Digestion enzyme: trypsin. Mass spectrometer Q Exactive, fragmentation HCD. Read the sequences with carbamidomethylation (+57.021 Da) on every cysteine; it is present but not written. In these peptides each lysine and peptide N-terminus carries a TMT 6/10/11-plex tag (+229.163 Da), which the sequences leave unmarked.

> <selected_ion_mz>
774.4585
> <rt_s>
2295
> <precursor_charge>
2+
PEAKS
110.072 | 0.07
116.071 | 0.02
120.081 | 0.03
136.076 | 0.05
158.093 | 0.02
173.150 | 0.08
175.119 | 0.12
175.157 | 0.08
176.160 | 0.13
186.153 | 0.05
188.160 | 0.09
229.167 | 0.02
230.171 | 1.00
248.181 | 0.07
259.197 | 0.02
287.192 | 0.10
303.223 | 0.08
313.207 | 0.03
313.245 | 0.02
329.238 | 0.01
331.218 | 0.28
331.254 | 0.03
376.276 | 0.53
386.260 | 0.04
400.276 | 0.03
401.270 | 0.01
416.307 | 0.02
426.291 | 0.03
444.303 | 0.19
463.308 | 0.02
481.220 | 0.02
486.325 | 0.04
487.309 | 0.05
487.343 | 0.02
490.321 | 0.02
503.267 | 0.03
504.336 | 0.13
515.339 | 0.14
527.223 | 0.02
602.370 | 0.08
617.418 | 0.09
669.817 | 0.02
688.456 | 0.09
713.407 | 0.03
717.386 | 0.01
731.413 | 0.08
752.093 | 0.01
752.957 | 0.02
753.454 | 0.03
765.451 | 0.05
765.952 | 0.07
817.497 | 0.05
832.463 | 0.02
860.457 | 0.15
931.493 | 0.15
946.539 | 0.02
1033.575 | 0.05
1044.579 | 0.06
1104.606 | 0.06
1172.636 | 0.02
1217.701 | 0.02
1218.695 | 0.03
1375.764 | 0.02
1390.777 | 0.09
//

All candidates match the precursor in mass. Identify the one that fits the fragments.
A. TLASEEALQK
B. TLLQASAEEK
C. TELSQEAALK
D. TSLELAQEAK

A
For the b and y ions, the match counts are 18 for A, 6 for B, 4 for C and 4 for D.

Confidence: 99%
Fragment assignments: 376.28 (y1 +K) | 504.34 (y2 +Q) | 617.42 (y3 +L) | 688.46 (y4 +A) | 817.50 (y5 +E) | 946.54 (y6 +E) | 1033.58 (y7 +S) | 1104.61 (y8 +A) | 1217.70 (y9 +L) | 331.22 (b1 +T) | 444.30 (b2 +L) | 515.34 (b3 +A) | 602.37 (b4 +S) | 731.41 (b5 +E) | 860.46 (b6 +E) | 931.49 (b7 +A) | 1044.58 (b8 +L) | 1172.64 (b9 +Q) | 486.33 (y2-H2O) | 487.31 (y2-NH3) | 426.29 (b2-H2O) | 713.41 (b5-H2O) | 303.22 (a1) | 416.31 (a2) | 487.34 (a3) | 832.46 (a6) | 765.45 (prec-H2O 2+) | 230.17 (cleaved tag) | 765.95 (prec-H2O 2+ 13C)